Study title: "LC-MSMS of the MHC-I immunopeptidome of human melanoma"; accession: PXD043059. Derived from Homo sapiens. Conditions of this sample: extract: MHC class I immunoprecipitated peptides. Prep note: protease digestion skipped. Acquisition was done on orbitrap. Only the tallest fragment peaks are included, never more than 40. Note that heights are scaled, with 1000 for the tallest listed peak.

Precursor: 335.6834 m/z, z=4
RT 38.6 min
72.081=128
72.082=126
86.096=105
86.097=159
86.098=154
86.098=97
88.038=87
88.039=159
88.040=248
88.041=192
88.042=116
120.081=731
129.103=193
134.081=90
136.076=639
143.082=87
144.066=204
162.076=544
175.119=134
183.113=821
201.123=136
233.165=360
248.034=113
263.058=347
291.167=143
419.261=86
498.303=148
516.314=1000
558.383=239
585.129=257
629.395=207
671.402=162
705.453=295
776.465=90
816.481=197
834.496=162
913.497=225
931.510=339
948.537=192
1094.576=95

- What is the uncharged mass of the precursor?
  Mass (neutral) 1338.704 Da, computed as (m/z − 1.00728) × 4.

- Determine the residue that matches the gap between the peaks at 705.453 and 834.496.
  The difference is 129.043, which corresponds to glutamate (E), residue mass 129.043.

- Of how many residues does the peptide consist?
  Number of residues: 10.

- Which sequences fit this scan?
  #1 EVYNEFVRKR (confidence 99%)

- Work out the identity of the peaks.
  175.119 y1 | 558.383 y4 | 705.453 y5 | 834.496 y6 | 948.537 y7 | 816.481 y6-H2O | 931.510 y7-NH3 | 1094.576 y8-NH3 | 201.123 a2 | 72.081 imm V | 120.081 imm F | 136.076 imm Y